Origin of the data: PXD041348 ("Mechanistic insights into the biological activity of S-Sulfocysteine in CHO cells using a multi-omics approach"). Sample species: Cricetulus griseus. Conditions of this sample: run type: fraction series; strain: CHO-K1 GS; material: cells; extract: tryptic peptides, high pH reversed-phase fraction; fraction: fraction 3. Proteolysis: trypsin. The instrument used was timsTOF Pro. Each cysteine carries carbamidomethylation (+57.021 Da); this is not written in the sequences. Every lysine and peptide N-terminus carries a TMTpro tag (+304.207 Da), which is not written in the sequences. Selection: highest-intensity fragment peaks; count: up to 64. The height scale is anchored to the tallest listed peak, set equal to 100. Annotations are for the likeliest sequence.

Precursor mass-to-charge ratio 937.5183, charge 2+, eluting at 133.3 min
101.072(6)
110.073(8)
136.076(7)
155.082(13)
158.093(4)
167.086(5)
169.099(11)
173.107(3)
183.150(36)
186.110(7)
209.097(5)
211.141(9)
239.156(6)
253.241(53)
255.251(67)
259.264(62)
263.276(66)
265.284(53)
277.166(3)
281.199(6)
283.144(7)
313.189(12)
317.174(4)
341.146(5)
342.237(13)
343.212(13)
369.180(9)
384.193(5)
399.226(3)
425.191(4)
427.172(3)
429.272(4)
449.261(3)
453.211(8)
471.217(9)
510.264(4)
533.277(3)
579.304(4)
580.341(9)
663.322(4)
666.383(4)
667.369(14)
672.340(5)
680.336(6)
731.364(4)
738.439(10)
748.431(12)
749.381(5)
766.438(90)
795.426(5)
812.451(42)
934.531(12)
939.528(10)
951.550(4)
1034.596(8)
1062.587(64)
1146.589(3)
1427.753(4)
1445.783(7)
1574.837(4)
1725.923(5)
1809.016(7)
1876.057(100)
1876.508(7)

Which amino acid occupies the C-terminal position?
That is leucine or isoleucine (L/I).

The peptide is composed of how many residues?
15 residues in total.

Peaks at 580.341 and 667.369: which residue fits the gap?
They sit 87.028 apart, and that matches serine (S) (residue mass 87.032).

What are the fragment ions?
342.237,y3+ +PLL
429.272,y4+ +S
812.451,y8+
580.341,b2+ +FQ
667.369,b3+ +S
766.438,b4+ +V
934.531,b6+ +PA
1062.587,b7+ +Q
1445.783,b11+
795.426,y8-NH3+
748.431,b4-H2O+
1427.753,b11-H2O+
1725.923,b14-NH3+
1034.596,a7+
399.226,internal TSPL
471.217,internal PGQTS
101.072,imm Q

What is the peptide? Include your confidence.
FQSVPAQPGQTSPLL (very high)